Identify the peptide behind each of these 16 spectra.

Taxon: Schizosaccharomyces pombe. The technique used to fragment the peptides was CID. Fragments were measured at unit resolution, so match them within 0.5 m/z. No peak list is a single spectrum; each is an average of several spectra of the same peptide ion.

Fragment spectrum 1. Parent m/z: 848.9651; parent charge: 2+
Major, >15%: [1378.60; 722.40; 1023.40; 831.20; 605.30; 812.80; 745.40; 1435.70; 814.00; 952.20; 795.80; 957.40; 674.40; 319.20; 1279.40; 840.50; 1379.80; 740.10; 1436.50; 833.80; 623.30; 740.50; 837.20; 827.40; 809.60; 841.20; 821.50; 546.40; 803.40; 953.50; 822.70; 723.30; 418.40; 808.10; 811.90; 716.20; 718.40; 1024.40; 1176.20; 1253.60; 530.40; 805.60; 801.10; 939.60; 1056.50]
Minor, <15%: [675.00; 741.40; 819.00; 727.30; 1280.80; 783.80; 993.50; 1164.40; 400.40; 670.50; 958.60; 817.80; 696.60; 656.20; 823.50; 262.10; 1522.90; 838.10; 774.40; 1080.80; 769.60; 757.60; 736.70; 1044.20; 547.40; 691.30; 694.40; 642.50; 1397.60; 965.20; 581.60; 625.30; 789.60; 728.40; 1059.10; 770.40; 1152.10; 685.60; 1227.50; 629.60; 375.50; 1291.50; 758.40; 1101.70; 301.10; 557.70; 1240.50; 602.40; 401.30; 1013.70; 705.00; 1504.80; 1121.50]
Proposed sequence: Q(-17.03)VVETTVVLAQQVGSR (99%)
Protein match: U2 snRNP component prp10 (prp10, Q10178)
Interpreted peaks: b13 (1378.60); b10 (1023.40); y7 (745.40); b14 (1435.70); b9 (952.20); y9 (957.40); y6 (674.40); y3 (319.20); b12 (1279.40); b7 (740.10); b14 M+1 (1436.50); b6-H2O (623.30); y5 (546.40); b10 M+1 (1024.40); y10 (1056.50); y7-H2O (727.30); y9 M+1 (958.60); y6-H2O (656.20); y2 (262.10); y5 M+1 (547.40); y13 2+ (694.40); y7-H2O M+1 (728.40); y12 2+ (629.60); y3-H2O (301.10); y12-H2O (1240.50); b15-H2O (1504.80)

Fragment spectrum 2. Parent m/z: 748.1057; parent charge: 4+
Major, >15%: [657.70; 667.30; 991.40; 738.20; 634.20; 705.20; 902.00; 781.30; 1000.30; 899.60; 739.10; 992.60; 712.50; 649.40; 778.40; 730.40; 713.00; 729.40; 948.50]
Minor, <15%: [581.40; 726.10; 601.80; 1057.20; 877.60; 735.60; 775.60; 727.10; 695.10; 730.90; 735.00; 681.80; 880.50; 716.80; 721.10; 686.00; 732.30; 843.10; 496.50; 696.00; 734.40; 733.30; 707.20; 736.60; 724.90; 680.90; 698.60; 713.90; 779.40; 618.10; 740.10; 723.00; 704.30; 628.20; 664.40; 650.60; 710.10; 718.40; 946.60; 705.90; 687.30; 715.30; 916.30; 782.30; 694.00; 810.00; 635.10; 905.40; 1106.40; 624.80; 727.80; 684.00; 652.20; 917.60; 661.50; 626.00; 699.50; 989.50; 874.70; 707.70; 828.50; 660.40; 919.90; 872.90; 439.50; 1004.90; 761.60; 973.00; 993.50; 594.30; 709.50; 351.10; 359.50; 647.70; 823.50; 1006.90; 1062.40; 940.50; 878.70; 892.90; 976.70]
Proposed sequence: SHDELTLHHC(+57.02)HYSANPVNVEGQIGFK (99%)
Protein match: Heat shock protein 70 homolog C57A7.12 (SPAC57A7.12, P87142)
Interpreted peaks: b17 3+ (667.30); y9 (991.40); b19 3+ (738.20); b16 3+ (634.20); b18 3+ (705.20); b15 2+ (902.00); b20 3+ (781.30); b17 2+ (1000.30); b24 3+ (899.60); y9 M+1 (992.60); y6 (649.40); y7 (778.40); y14 2+ (730.40); b15 3+ (601.80); b18 2+ (1057.20); y8 (877.60); y16 2+ or b23 3+ (880.50); y19 3+ or b19-H2O 3+ (732.30); y9 2+ (496.50); y7 M+1 (779.40); y6 M+1 (650.60); y8 M+1 (878.70)

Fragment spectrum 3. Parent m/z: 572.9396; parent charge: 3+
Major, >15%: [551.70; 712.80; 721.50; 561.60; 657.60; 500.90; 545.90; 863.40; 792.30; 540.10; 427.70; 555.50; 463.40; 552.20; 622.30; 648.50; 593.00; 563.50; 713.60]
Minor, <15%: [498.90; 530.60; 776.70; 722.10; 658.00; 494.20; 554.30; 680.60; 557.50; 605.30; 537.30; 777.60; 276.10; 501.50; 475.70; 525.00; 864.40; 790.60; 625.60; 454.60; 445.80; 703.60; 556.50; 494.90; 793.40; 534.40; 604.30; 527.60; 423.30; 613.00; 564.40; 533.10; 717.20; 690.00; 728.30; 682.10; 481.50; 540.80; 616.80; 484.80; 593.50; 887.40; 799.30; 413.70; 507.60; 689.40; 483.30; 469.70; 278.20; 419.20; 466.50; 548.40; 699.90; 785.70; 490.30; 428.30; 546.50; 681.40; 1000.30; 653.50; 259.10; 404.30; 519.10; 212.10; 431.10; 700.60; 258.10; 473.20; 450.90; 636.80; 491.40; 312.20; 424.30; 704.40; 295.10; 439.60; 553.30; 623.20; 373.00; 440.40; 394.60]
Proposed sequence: M(+15.99)QQEAIHAAVQAM(+15.99)EK (99%)
Protein match: Dynein light chain 1, cytoplasmic (dlc2, Q9UR05)
Interpreted peaks: y13 2+ or b13 2+ (721.50); y12 2+ (657.60); y9 2+ (500.90); y8 (863.40); y7 (792.30); b7 2+ (427.70); b8 2+ (463.40); y5 (622.30); y11 2+ (593.00); b9 2+ (498.90); y4 (494.20); y10 2+ (557.50); y5-NH3 (605.30); y2 or b2 (276.10); y8 M+1 (864.40); y7 M+1 (793.40); b4 (533.10); y5 M+1 (623.20)

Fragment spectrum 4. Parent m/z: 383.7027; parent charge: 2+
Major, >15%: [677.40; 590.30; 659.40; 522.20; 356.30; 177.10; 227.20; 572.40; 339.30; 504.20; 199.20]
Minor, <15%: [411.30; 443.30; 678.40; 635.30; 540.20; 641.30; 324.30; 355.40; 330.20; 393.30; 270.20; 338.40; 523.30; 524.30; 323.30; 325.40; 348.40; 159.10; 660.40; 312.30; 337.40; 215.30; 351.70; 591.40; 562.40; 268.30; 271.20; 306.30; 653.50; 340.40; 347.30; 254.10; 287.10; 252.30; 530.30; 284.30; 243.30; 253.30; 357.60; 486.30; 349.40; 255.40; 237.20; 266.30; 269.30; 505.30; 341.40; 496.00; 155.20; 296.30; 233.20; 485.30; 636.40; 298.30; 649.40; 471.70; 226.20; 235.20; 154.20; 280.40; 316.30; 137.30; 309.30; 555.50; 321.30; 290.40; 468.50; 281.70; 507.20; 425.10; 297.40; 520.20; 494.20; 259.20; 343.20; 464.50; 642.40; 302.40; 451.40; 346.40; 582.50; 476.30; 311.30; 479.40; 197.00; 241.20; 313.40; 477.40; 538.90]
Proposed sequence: LLESFSA (99%)
Protein match: Small ribosomal subunit protein eS12A (rps1201, O14062)
Interpreted peaks: b6 (677.40); b5 (590.30); b6-H2O (659.40); b3 (356.30); y2 (177.10); b2 (227.20); b5-H2O (572.40); a2 (199.20); y4 (411.30); b4 (443.30); b6 M+1 (678.40); y6-H2O (635.30); y5 (540.20); y3 (324.30); y4-H2O (393.30); y2-H2O (159.10); b6-H2O M+1 (660.40); b5 M+1 (591.40); a5 (562.40); y6-H2O M+1 (636.40)

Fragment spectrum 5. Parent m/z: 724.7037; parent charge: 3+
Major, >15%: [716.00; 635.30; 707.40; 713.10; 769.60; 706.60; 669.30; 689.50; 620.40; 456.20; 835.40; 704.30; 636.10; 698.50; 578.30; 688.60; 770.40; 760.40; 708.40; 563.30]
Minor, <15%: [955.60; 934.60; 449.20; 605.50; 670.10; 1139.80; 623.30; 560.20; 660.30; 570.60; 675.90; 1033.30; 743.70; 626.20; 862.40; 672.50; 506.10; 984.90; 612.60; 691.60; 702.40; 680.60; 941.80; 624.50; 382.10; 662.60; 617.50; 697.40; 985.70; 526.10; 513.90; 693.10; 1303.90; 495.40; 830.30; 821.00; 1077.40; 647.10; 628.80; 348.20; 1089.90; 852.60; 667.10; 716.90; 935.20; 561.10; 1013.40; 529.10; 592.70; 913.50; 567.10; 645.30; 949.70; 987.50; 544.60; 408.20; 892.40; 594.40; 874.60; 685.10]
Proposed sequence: IM(+15.99)DAIQHSQVVVISGETGSGK (99%)
Protein match: Putative ATP-dependent RNA helicase ucp12 (ucp12, O94536)
Interpreted peaks: y7 (635.30); b14 2+ (769.60); b12 2+ (669.30); y9 (835.40); y8-H2O (704.30); y6 (578.30); b14-H2O 2+ (760.40); y10 (934.60); y5 (449.20); b5 or y6-H2O (560.20); a6 or b12-H2O 2+ (660.30); b16 2+ (862.40); b19 2+ (984.90); b18 2+ (941.80); y12 2+ (567.10)

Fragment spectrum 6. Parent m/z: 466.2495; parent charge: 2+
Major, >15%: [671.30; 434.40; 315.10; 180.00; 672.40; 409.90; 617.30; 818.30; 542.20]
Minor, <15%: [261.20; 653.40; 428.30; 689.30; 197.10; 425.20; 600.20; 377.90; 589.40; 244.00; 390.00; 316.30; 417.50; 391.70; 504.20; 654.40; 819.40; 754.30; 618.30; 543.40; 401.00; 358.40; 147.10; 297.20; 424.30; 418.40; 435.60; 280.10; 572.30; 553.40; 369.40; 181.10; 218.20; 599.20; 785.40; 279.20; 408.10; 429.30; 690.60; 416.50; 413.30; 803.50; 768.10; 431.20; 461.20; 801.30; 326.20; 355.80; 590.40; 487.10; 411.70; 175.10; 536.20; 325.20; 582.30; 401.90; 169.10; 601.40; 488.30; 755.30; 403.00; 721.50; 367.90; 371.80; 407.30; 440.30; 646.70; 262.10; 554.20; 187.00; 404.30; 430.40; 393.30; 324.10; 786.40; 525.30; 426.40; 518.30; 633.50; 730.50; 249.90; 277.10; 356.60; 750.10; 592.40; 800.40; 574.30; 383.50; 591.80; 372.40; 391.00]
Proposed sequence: LM(+15.99)ENLPAK (99%)
Protein match: Homoisocitrate dehydrogenase (lys12, O14104)
Interpreted peaks: y6 (671.30); y3 (315.10); y6 M+1 (672.40); y7 2+ (409.90); b5 (617.30); y7 (818.30); y5 (542.20); b2 (261.20); y6-H2O (653.40); y4 (428.30); b5-NH3 (600.20); b3 (390.00); b4 (504.20); y7 M+1 (819.40); b5 M+1 (618.30); y1 (147.10); y3-H2O (297.20); y2 (218.20); b5-H2O (599.20); b7 (785.40); y4 M+1 (429.30); b7 M+1 (786.40); b3 M+1 (391.00)

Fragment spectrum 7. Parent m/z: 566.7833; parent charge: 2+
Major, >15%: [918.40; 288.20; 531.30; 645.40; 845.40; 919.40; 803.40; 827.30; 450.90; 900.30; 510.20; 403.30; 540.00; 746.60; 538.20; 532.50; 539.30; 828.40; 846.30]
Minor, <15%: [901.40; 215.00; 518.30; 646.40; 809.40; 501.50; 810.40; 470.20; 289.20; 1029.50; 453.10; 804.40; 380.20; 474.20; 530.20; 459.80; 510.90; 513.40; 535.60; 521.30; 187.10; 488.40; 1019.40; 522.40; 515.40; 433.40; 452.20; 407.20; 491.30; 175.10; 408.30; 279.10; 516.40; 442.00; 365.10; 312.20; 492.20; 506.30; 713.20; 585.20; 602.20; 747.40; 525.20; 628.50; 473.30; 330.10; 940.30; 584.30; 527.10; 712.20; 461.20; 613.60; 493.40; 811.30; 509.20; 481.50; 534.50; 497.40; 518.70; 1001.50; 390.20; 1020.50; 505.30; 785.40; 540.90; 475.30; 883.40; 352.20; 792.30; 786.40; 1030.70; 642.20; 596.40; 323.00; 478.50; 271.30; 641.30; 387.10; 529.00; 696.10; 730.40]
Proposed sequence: LTDGTNGADLR (99%)
Protein match: Probable 26S proteasome subunit rpt4 (rpt4, O74445)
Interpreted peaks: y9 (918.40); y2 (288.20); y5 (531.30); y6 (645.40); b9 (845.40); y9 M+1 (919.40); y8 (803.40); b9-H2O (827.30); y9-H2O 2+ (450.90); y10 2+ (510.20); y3 (403.30); b9-H2O M+1 (828.40); b9 M+1 (846.30); b2 (215.00); y6 M+1 (646.40); b5-H2O (470.20); y8 M+1 (804.40); y4 (474.20); y9 2+ (459.80); a2 (187.10); y10 (1019.40); y1 (175.10); b3-H2O (312.20); b6-NH3 (585.20); b6 (602.20); b3 (330.10); b6-H2O (584.30); y10-H2O (1001.50); y10 M+1 (1020.50); y8-H2O (785.40); y4 M+1 (475.30); b7-NH3 (642.20); b7-H2O (641.30); b4 (387.10); b8 (730.40)

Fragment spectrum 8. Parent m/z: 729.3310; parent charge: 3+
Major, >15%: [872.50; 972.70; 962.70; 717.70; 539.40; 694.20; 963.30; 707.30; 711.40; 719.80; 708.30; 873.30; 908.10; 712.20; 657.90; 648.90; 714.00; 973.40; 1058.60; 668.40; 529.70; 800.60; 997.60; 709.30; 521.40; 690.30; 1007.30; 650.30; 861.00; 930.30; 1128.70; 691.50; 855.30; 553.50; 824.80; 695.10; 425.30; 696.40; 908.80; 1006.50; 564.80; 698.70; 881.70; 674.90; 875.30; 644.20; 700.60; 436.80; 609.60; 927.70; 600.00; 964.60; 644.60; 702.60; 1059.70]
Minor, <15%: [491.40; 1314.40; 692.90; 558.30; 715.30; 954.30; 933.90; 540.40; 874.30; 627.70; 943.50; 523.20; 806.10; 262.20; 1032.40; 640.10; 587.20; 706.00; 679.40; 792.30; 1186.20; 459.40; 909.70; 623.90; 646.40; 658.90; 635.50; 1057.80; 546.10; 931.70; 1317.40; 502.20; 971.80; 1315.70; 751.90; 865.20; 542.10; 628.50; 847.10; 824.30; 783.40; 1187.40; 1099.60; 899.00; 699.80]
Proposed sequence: NQESKPVSEEWFGENYSR (99%)
Protein match: Translocation protein sec66 (sec66, Q9UUA4)
Interpreted peaks: y7 (872.50); y16 2+ (972.70); y4 (539.40); b16 2+ (963.30); y15 2+ (908.10); b11 2+ (657.90); y16 3+ or b11-H2O 2+ (648.90); y8 (1058.60); y5 (668.40); y13 2+ (800.60); b10 (1128.70); b14 2+ (824.80); y3 (425.30); b17 2+ (1006.50); b10 2+ (564.80); b15 2+ (881.70); y11 2+ (702.60); y8 M+1 (1059.70); y4 M+1 (540.40); y2 (262.20); b4 (459.40); y12 2+ (751.90); b7 (783.40)

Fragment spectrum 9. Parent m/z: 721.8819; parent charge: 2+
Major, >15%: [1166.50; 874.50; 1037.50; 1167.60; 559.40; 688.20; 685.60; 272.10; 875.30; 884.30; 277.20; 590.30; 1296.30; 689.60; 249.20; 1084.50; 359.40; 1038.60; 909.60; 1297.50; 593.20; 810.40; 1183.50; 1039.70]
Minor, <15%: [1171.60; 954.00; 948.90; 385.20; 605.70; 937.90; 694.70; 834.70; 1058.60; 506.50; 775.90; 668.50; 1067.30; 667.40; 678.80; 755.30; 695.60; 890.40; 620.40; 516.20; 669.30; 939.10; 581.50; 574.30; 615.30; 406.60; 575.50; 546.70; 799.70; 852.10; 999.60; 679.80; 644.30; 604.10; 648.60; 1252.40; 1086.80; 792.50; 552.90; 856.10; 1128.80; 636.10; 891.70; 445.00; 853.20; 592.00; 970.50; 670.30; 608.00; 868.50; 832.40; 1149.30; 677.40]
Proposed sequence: LYEYWESLVLK (99%)
Protein match: E3 ubiquitin-protein ligase brl1 (brl1, Q1MTQ0)
Interpreted peaks: y9 (1166.50); y7 (874.50); y8 (1037.50); y9 M+1 (1167.60); y5 (559.40); y6 (688.20); b6 (884.30); b2 (277.20); a2 (249.20); b8 (1084.50); y3 (359.40); y8 M+1 (1038.60); b9 (1183.50); b5 (755.30)

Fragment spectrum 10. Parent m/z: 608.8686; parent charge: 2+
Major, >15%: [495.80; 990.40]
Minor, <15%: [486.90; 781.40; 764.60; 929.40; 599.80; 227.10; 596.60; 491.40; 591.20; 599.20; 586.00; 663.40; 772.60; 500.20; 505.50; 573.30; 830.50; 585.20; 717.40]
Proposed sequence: LLPETYIVIR (99%)
Protein match: tRNA(His) guanylyltransferase (thg1, Q9Y7T3)
Interpreted peaks: y8 2+ (495.80); y8 (990.40); y8-H2O 2+ (486.90); y6 (764.60); b8 (929.40); prec-H2O 2+ (599.80); b2 (227.10); b7 (830.50); b6 (717.40)

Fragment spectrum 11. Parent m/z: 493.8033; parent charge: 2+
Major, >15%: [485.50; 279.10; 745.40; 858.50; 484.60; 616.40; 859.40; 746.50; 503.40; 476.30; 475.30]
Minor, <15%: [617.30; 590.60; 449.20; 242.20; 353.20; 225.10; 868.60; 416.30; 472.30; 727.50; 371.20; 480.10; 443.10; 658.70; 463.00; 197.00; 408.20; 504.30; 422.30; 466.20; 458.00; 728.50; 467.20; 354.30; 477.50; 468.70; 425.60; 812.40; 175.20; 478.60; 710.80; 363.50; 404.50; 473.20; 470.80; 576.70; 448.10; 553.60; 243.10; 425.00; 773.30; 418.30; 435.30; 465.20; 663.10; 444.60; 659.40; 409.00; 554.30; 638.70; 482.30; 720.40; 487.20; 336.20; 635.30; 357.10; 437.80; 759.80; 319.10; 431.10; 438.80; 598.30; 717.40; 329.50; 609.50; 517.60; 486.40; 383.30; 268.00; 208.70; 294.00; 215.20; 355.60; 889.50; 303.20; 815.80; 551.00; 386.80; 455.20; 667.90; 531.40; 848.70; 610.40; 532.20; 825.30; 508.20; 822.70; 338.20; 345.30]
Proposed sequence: KLEISLQR (99%)
Protein match: Uncharacterized protein C31A2.10 (SPAC31A2.10, Q09721)
Interpreted peaks: y6 (745.40); y7 (858.50); prec-H2O 2+ (484.60); y5 (616.40); y7 M+1 (859.40); y6 M+1 (746.50); y4 (503.40); y5 M+1 (617.30); b2 (242.20); b3-H2O (353.20); b2-NH3 (225.10); y3 (416.30); y6-H2O (727.50); b3 (371.20); y4 M+1 (504.30); y1 (175.20); b5-NH3 (554.30)

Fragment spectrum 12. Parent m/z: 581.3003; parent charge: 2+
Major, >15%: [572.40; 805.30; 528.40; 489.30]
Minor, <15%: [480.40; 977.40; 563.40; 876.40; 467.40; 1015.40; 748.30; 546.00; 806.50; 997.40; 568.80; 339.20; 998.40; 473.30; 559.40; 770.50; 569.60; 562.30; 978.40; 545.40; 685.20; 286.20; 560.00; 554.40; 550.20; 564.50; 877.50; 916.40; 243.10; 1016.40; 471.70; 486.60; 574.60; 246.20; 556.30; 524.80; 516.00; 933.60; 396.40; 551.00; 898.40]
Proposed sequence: LATAGC(+57.02)DNLVK (99%)
Protein match: Protein transport protein sec13 (sec13, O94319)
Interpreted peaks: prec-H2O 2+ (572.40); y7 (805.30); y9 2+ (489.30); y9-H2O 2+ (480.40); y9 (977.40); y8 (876.40); b10 (1015.40); y6 (748.30); b10-H2O (997.40); b4-H2O (339.20); y9 M+1 (978.40); y8 M+1 (877.50); b10 M+1 (1016.40)

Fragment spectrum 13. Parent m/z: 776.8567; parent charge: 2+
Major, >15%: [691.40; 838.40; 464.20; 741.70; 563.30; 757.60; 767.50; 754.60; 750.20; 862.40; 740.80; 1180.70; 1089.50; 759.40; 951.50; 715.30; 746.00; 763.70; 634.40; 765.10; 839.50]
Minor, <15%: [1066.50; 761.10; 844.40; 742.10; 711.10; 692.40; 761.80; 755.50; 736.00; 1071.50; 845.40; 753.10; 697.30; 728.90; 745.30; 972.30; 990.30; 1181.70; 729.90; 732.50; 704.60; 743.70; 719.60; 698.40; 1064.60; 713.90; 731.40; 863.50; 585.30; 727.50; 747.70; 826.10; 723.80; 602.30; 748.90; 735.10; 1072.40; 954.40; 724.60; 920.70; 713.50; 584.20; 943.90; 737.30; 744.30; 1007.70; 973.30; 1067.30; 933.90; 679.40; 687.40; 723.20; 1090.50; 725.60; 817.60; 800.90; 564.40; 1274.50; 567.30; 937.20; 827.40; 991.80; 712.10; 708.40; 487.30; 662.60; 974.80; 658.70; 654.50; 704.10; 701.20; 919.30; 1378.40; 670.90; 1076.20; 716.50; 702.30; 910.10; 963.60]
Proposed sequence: SGDINDLFGAVC(+57.02)ER (99%)
Protein match: Ubiquitin carboxyl-terminal hydrolase 5 (ubp5, Q09879)
Interpreted peaks: y6 (691.40); y7 (838.40); y3 (464.20); y4 (563.30); prec-H2O 2+ (767.50); b8 (862.40); y10 (1180.70); b11 (1089.50); y8 (951.50); b7 (715.30); y5 (634.40); y7 M+1 (839.50); y9 (1066.50); b8-H2O (844.40); y6 M+1 (692.40); b11-H2O (1071.50); b7-H2O (697.30); y10 M+1 (1181.70); b8 M+1 (863.50); b6-NH3 (585.30); b6 (602.30); b11-H2O M+1 (1072.40); b6-H2O (584.20); y9 M+1 (1067.30); b11 M+1 (1090.50); y4 M+1 (564.40); b5 (487.30)

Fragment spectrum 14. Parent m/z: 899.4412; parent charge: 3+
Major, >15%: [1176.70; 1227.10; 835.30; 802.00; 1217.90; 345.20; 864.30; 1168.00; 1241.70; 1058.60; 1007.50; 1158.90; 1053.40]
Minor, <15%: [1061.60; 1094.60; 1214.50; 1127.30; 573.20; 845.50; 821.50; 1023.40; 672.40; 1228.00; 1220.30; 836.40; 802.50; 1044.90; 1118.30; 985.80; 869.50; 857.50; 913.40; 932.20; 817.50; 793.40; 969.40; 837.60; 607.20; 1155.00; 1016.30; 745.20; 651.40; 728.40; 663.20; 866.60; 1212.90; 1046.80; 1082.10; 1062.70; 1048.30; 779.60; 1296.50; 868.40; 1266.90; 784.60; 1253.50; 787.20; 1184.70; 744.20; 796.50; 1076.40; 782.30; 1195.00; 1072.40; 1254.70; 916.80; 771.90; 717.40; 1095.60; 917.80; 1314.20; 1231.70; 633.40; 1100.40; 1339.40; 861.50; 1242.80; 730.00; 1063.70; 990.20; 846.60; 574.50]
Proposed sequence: SHLPTDGIYDLNEFSTAYVEVTPK (99%)
Protein match: Ubiquitin carboxyl-terminal hydrolase 15 (ubp15, Q9UTT1)
Interpreted peaks: b21 2+ (1176.70); b22 2+ (1227.10); y7 (835.30); b14 2+ (802.00); y3 (345.20); b21-NH3 2+ or b21-H2O 2+ (1168.00); y11 (1241.70); y9 (1007.50); y10 (1094.60); b20 2+ (1127.30); y5 (573.20); b15 2+ (845.50); b8 (821.50); y18 2+ (1023.40); y6 (672.40); y7 M+1 (836.40); y7-H2O (817.50); b6 (651.40); b13 2+ (728.40); y10 M+1 (1095.60); y11 M+1 (1242.80)

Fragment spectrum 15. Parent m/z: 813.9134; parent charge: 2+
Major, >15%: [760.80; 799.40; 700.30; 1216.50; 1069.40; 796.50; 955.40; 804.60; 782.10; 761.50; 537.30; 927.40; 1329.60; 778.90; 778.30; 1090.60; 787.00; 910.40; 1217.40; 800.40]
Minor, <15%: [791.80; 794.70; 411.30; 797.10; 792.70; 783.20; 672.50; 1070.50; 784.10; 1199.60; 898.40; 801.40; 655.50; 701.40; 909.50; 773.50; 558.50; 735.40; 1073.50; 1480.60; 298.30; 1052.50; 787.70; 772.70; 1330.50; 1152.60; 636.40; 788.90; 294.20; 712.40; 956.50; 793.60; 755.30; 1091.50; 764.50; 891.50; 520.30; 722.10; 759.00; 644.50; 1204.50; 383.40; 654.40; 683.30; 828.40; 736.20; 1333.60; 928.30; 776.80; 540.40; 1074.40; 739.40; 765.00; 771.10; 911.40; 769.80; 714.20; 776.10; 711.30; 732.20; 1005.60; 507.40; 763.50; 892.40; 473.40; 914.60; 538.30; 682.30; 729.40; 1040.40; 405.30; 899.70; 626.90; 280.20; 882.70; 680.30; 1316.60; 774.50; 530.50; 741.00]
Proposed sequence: SPIIFNGVVYNEM(+15.99)K (99%)
Protein match: Presequence protease, mitochondrial (cym1, O42908)
Interpreted peaks: y6 (799.40); y5 (700.30); y10 (1216.50); y9 (1069.40); y8 (955.40); prec-H2O 2+ (804.60); y13-H2O 2+ (761.50); y4 (537.30); b9 (927.40); y11 (1329.60); b10 (1090.60); b9-NH3 (910.40); y10 M+1 (1217.40); y6 M+1 (800.40); b4 (411.30); b6 (672.50); y9 M+1 (1070.50); y10-NH3 (1199.60); y7 (898.40); b6-NH3 (655.50); y5 M+1 (701.40); b9-H2O (909.50); b5 (558.50); b10-NH3 (1073.50); b13 (1480.60); b3 (298.30); y9-NH3 (1052.50); y11 M+1 (1330.50); y2 (294.20); b7-NH3 (712.40); y8 M+1 (956.50); b10 M+1 (1091.50); a6 (644.50); b11 (1204.50); b6-H2O (654.40); y5-NH3 (683.30); b8 (828.40); b12 (1333.60); b9 M+1 (928.30); b5-H2O (540.40); b10-NH3 M+1 (1074.40); b9-NH3 M+1 (911.40); b7-H2O (711.30); y4 M+1 (538.30); y5-H2O (682.30); b7 (729.40); b3-H2O (280.20); b12-NH3 (1316.60)

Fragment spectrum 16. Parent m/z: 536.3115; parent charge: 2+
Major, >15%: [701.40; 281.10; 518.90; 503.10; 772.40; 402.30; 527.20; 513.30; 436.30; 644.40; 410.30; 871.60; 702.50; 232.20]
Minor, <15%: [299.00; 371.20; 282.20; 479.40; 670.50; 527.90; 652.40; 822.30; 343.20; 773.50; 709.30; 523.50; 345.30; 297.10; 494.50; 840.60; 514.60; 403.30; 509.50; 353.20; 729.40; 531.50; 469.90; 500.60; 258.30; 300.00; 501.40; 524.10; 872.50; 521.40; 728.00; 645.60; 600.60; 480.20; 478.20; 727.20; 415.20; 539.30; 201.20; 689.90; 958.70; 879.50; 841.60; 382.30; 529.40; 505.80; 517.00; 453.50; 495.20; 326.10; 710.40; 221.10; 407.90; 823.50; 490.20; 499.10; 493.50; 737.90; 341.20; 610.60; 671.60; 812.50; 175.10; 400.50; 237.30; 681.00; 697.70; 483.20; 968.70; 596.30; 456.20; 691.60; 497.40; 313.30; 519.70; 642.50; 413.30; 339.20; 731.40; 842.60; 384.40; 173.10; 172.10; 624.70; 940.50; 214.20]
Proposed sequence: LSVAGLEGLGR (99%)
Protein match: NuA4 acetyltransferase complex subunit Tra2 (tra2, Q10064)
Interpreted peaks: y7 (701.40); y8 (772.40); y4 (402.30); prec-H2O 2+ (527.20); y5-H2O (513.30); y9 2+ (436.30); y6 (644.40); b5-H2O (410.30); y9 (871.60); y7 M+1 (702.50); y2 (232.20); b4 (371.20); b7 (670.50); b7-H2O (652.40); a4 (343.20); y8 M+1 (773.50); y3 (345.30); b9 (840.60); y4 M+1 (403.30); b4-H2O (353.20); y9 M+1 (872.50); y6 M+1 (645.60); b2 (201.20); b10-H2O (879.50); b9 M+1 (841.60); b7 M+1 (671.60); a9 (812.50); y1 (175.10); y2-H2O (214.20)